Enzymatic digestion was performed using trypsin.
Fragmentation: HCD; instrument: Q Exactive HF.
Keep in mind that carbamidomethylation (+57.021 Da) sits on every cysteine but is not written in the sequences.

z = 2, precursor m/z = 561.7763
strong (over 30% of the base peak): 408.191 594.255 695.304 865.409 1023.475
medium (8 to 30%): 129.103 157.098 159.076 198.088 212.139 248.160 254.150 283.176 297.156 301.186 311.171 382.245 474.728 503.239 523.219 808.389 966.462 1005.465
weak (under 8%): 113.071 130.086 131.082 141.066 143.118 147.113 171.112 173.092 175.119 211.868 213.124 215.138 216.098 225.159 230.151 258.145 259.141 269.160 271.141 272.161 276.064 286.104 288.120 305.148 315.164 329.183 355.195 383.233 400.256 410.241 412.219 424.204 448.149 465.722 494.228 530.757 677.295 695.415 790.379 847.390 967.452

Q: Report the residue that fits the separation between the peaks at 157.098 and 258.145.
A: That is a gap of 101.047, so it matches threonine (T) (residue mass 101.048).

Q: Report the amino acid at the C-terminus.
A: That is lysine (K).

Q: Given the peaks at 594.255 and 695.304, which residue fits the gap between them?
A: gap=101.049; residue=threonine (T); residue mass=101.048

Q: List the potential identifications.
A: VGTGLTADCTK
Conf.: confident
Other contenders: -

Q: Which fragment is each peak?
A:
ion	m/z
a2	129.103
y1-NH3	130.086
int GT-CO	131.082
int GT-H2O	141.066
int GL-CO	143.118
y1	147.113
b2	157.098
int GT	159.076
int GL	171.112
int TA	173.092
int GTG-H2O	198.088
int LT	215.138
int GTG	216.098
a3	230.151
y2	248.160
int TGL-H2O	254.150
b3	258.145
int TGL	272.161
int DC	276.064
int TAD	288.120
b4-H2O	297.156
b4	315.164
int GTGL	329.183
y3	408.191
b5-H2O	410.241
y8-H2O(2+)	424.204
int TADC	448.149
y9-H2O(2+)	474.728
y10-H2O(2+)	503.239
y4	523.219
y5	594.255
y6-H2O	677.295
y6	695.304
y7-H2O	790.379
y7	808.389
y8-H2O	847.390
y8	865.409
y9	966.462
y10-H2O	1005.465
y10	1023.475